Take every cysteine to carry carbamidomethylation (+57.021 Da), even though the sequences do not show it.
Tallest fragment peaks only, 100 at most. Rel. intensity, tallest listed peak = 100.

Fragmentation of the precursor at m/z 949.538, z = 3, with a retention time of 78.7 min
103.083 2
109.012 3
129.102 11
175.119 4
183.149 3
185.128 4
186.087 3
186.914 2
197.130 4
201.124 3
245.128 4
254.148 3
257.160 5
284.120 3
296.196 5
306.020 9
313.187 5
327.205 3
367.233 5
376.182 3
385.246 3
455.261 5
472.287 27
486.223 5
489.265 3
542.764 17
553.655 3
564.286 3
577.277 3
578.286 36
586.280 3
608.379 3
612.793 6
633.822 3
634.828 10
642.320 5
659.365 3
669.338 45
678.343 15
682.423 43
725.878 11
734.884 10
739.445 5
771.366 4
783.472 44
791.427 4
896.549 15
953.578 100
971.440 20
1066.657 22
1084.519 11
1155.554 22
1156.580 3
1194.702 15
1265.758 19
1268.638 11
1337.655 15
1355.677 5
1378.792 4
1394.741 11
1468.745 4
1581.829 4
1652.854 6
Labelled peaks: 175.119 is y_1 | 185.128 is b_2 | 201.124 is internal LS | 245.128 is y_2-NH3 | 313.187 is internal LAQ | 385.246 is internal LALS | 455.261 is y_4-NH3 | 472.287 is y_4 | 486.223 is b_9++ | 542.764 is b_10++ | 578.286 is b_11++ | 634.828 is b_12++ | 642.320 is b_6 | 669.338 is b_13-H2O++ | 678.343 is b_13++ | 682.423 is y_6 | 725.878 is b_14-H2O++ | 734.884 is b_14++ | 771.366 is b_7 | 783.472 is y_7 | 791.427 is b_15++ | 896.549 is y_8 | 953.578 is y_9 | 971.440 is b_9 | 1066.657 is y_10 | 1084.519 is b_10 | 1155.554 is b_11 | 1194.702 is y_11 | 1265.758 is y_12 | 1268.638 is b_12 | 1337.655 is b_13-H2O | 1355.677 is b_13 | 1468.745 is b_14 | 1581.829 is b_15
Best hit: LARGEDEAELALSLLAQLGITPLPLSR
Estimated confidence: almost certain, 99%
PTMs: none | Molecular formula: C126H216N34O40 | Theoretical neutral mass: 2845.5913 Da | Bonds covered: 18 of 26 | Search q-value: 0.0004 | Protein: Microtubule-associated protein 1S (MAP1S, Q66K74) | Position in protein: 348-374 | Residues whose order the peaks leave open: L1-A2, R3-D6, A8-E9, P22-L23, P24-S26

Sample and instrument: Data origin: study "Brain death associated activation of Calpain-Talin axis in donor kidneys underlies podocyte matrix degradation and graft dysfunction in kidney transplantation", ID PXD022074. The sample derives from Homo sapiens. Conditions of this sample: run type: fraction series; material: kidney cortex biopsy, pooled; fraction: gel slice 06. For digestion, trypsin was used. These spectra were measured on Q Exactive HF.